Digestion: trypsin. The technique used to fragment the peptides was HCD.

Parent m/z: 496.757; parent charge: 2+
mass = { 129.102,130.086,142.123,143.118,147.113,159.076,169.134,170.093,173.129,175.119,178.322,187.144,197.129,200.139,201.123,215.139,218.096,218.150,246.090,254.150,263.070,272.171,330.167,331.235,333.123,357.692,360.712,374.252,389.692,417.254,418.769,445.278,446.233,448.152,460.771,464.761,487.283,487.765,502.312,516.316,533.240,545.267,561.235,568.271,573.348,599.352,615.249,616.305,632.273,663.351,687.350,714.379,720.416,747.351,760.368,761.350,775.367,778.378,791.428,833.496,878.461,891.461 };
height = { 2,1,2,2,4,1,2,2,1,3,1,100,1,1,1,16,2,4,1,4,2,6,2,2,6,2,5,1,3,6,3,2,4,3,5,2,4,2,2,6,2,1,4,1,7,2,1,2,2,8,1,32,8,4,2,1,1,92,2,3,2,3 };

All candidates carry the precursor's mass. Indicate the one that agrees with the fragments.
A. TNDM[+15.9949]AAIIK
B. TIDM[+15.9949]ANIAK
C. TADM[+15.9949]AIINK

TIDM[+15.9949]ANIAK, candidate B. Ion matches (b and y): 3 for A, 13 for B and 3 for C.

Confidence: 0.99
Labelled peaks: 187.144 = a2, 778.378 = y7, 714.379 = y7-CH4SO, 215.139 = b2, 663.351 = y6, 516.316 = y5, 333.123 = internal-M[+15.9949]AN, 218.150 = y2, 446.233 = y8^2, 147.113 = y1, 448.152 = internal-DM[+15.9949]AN, 389.692 = y7^2, 891.461 = y8, 599.352 = y6-CH4SO, 330.167 = b3, 445.278 = y4, 263.070 = internal-DM[+15.9949], 331.235 = y3, 464.761 = prec-CH4SO^2, 129.102 = y1-H2O, 760.368 = y7-H2O, 357.692 = y7-CH4SO^2, 761.350 = y7-NH3, 130.086 = y1-NH3, 200.139 = y2-H2O, 775.367 = b7, 201.123 = y2-NH3, 197.129 = b2-H2O